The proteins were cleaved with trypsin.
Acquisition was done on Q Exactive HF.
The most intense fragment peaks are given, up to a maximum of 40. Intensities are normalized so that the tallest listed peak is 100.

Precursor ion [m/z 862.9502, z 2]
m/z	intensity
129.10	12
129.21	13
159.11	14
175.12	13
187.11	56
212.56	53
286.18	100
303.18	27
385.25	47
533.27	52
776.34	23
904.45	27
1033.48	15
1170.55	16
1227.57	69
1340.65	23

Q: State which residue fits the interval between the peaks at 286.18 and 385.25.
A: The step is 99.07; valine (V) has residue mass 99.07 and matches it.

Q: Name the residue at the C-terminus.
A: Arginine, R.

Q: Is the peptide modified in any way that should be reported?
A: No, there is none to report.

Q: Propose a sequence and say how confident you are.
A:
  SVVVLGHEKGADTEQR - firm

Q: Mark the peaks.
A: 286.18 = b(3); 1227.57 = y(11); 187.11 = b(2); 533.27 = y(4); 385.25 = b(4); 303.18 = y(2); 904.45 = y(8); 1340.65 = y(12); 776.34 = y(7); 1170.55 = y(10); 1033.48 = y(9); 159.11 = a(2); 175.12 = y(1)

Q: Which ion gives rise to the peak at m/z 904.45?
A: The peak at m/z 904.45 is the ion y(8), which here means the last 8 residues (KGADTEQR), charge 1+.

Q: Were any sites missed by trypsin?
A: Cleavage did not occur after K9; the total is 1.

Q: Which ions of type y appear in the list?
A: y1, y2, y4, y7, y8, y9, y10, y11 and y12.